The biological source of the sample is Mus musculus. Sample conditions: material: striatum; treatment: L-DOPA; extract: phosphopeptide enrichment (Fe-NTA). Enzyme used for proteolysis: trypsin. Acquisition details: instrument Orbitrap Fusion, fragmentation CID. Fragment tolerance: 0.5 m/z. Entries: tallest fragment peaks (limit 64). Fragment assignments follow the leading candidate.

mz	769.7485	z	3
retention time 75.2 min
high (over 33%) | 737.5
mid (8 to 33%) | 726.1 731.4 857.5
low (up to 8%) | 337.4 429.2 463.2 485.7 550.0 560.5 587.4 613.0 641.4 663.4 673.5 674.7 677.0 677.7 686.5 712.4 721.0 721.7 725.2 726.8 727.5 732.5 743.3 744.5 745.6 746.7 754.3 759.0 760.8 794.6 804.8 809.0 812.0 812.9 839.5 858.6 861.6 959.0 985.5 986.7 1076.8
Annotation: p-H3PO4+++ at 737.5, b10++ at 726.1, y6 at 857.5, b10-H3PO4++ at 677.0, b8-H3PO4++ at 613.0, y4 at 673.5, b1 at 587.4, y12-H3PO4++ at 677.7, y8 at 985.5, b6++ at 550.0, y4 isotope at 674.7
Best match: [TMT6plex]-K[TMT6plex]PGNNEGS[Phospho]GAPSPLSK[TMT6plex] (0.99)
Elemental formula: C88[13C]12H167N23[15N]3O33P; Theoretical neutral mass: 2306.2240 Da; Error: -0.1 ppm; Backbone bonds with an ion: 5 of 15; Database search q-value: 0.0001; Stretches of unproven order: P2-E6, G7-S8, G9-A10, P11-S12, P13-K16